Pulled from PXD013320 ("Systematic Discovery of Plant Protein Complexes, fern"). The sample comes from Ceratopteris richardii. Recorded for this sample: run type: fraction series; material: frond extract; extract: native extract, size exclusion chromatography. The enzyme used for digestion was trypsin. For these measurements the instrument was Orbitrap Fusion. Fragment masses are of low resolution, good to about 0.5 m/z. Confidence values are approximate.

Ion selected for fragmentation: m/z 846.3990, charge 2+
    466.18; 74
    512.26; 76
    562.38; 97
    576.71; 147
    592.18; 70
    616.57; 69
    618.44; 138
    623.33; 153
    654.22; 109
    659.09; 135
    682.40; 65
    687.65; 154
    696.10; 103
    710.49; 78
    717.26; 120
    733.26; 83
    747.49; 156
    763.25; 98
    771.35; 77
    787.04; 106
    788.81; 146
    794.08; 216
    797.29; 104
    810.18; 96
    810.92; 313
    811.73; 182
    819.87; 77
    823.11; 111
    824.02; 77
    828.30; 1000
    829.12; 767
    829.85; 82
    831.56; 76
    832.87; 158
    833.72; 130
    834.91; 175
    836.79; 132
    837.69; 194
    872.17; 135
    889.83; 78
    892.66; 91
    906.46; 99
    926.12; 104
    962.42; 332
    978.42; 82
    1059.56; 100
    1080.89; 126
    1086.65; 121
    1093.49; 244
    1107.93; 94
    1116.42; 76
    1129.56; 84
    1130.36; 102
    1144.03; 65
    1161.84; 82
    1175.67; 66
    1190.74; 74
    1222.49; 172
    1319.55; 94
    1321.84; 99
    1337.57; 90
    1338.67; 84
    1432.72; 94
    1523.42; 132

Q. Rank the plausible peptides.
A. APSVDEMGSAGGATSNLK (confidence 99%)

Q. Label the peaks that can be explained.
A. y11 = 962.42, y17++ = 810.92, y12 = 1093.49, y13 = 1222.49, y8 = 747.49, b13 = 1130.36, y5 = 562.38, y14-H2O = 1319.55, y14 = 1337.57, y14 iso1 = 1338.67